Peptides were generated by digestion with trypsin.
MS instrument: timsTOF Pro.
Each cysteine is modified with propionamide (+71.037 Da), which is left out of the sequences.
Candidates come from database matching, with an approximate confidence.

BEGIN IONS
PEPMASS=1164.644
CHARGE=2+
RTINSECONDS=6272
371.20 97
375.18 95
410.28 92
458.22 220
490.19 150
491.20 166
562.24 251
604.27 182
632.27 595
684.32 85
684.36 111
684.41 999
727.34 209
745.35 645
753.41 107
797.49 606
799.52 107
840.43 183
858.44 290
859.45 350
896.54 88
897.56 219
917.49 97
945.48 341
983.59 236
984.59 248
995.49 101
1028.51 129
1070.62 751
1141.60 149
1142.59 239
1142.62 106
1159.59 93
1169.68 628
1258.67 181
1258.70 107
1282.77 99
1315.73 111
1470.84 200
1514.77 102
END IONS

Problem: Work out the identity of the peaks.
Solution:
  375.18 b(3)+
  490.19 b(4)+
  604.27 a(6)+
  632.27 b(6)+
  684.41 y(6)+
  727.34 b(7)-H2O+
  745.35 b(7)+
  797.49 y(7)+
  840.43 b(8)-H2O+
  858.44 b(8)+
  896.54 y(8)+
  945.48 b(9)+
  983.59 y(9)+
  984.59 y(9)+ M+1
  1028.51 b(10)-H2O+
  1070.62 y(10)+
  1141.60 b(11)-H2O+
  1159.59 b(11)+
  1169.68 y(11)+
  1258.67 b(12)+
  1282.77 y(12)+
  1470.84 y(14)+

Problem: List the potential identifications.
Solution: CSLDAAIISTLVSSVLPVELAR [0.99]

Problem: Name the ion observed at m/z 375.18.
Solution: m/z 375.18 corresponds to b(3)+, i.e. the first 3 residues (CSL), charge 1+.

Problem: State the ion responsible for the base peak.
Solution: Peak at m/z 684.41, assigned y(6)+: the last 6 residues (PVELAR), charge 1+.